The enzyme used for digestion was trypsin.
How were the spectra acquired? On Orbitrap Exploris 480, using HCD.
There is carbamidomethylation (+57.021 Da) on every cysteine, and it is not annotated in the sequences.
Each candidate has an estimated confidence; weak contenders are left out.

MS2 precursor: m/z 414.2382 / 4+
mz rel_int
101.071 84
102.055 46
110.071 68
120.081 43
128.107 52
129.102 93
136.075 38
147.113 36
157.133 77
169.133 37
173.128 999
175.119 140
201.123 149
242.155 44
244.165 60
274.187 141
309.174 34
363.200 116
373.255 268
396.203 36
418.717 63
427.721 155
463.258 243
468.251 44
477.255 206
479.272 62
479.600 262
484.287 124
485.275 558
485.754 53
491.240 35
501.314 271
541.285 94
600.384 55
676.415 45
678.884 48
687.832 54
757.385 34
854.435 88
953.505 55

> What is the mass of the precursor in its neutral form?
The neutral mass is 1652.924 Da, from (m/z − 1.00728) × 4.

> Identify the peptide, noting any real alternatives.
* SIPVRKEDEVQVVR [0.99]

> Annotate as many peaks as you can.
y(1) at 175.119 | y(2) at 274.187 | y(3) at 373.255 | y(4) at 501.314 | y(5) at 600.384 | y(11) 2+ at 678.884 | y(12) 3+ at 485.275 | b(2) at 201.123 | b(8) 2+ at 463.258 | b(8) 3+ at 309.174 | y(4)-NH3 at 484.287 | a(2) at 173.128 | imm. Q at 101.071 | imm. E at 102.055